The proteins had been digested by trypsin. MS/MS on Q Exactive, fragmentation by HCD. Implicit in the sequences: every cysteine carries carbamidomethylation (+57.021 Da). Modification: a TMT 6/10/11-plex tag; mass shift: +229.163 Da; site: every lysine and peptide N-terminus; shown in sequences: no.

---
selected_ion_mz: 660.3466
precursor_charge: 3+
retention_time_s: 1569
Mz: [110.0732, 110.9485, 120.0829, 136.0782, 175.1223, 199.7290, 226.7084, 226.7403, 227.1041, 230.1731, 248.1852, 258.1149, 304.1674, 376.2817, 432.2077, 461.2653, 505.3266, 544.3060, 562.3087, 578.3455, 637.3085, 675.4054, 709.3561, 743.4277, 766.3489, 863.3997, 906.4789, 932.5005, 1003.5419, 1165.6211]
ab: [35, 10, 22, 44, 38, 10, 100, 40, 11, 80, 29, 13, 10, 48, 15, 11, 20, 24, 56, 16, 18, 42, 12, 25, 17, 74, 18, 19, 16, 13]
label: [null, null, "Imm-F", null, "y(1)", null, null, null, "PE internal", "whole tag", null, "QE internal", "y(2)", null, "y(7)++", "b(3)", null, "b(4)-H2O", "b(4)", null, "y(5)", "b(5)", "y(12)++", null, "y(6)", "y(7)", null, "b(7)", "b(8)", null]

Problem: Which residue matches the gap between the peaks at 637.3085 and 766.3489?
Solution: The residue mass of glutamate (E) is 129.0426, which matches the gap of 129.0404.

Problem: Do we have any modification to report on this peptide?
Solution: Modifications to report: none.

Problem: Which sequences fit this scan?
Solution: GSSTIQEALPEGFEER 0.99

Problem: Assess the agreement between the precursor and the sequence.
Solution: The calculated m/z equals 660.3355; accordingly, the error equals +16.8 ppm.

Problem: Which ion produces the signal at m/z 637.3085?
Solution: What appears at m/z 637.3085 is y(5), namely the last 5 residues (GFEER), charge 1+.

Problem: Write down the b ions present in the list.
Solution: b3, b4, b5, b7 and b8.